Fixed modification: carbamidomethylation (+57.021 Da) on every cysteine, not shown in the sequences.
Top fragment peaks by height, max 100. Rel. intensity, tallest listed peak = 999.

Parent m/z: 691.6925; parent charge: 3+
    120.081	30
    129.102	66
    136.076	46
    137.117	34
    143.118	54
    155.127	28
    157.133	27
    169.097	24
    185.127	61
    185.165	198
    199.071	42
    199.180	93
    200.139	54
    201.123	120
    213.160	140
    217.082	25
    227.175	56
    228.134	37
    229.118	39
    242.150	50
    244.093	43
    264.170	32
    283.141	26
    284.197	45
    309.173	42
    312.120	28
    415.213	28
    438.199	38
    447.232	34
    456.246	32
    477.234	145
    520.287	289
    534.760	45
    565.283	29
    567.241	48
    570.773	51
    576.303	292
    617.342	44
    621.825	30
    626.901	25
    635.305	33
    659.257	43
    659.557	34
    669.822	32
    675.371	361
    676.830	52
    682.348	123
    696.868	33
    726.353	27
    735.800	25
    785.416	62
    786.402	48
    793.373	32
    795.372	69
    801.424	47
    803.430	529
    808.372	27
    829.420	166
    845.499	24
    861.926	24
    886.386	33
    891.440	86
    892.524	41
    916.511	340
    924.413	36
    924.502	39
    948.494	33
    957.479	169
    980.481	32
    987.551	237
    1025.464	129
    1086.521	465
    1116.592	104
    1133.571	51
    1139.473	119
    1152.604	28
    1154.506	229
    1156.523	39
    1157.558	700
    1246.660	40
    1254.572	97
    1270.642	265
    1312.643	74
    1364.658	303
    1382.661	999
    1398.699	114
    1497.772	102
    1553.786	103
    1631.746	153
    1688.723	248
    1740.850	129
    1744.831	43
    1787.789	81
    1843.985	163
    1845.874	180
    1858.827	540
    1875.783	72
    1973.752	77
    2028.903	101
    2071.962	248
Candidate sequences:
  R(+10)PGQAPPDQEALQVVYER(+10), 0.99
PTMs: a heavy SILAC label on R1 and a heavy SILAC label on R18; Chemical formula: C77[13C]12H141N19[15N]8O29; Calculated mass: 2072.0554 Da; Explained intensity: 46%; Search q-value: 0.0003; From protein: ADP-ribosylation factor-binding protein GGA2 (GGA2, Q9UJY4); Protein positions: 254-271; Observed mass: 2072.056 Da
Peak assignments:
136.076 imm(Y)
169.097 int(AP)
185.127 y1
200.139 int(QV-CO)
228.134 int(QV)
242.150 int(LQ)
244.093 int(DQ)
264.170 b2
283.141 int(PGQ)
309.173 b6²⁺
415.213 b8²⁺
438.199 int(PPDQ)
477.234 y3
520.287 b5
534.760 b10-H2O²⁺
567.241 int(PPDQE)
570.773 b11-NH3²⁺
576.303 y4
617.342 b6
675.371 y5
785.416 y6-H2O
786.402 y6-NH3
801.424 a8
803.430 y6
829.420 b8
916.511 y7
957.479 b9
987.551 y8
1086.521 b10
1116.592 y9
1157.558 b11
1270.642 b12
1398.699 b13
1497.772 b14
1553.786 y13

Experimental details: Taxonomy: Homo sapiens. Conditions of this sample: strain: Jurkat T cells with heavy-labelled Raji B cells; material: PD-1-OST affinity-purified complexes from cell lysate; extract: Strep-Tactin affinity purification. Digestion enzyme: trypsin. Mass spectrometer: Orbitrap Fusion Lumos. Peaks come from MaxQuant's processed lists, in which most multiply charged fragments are given as 1+.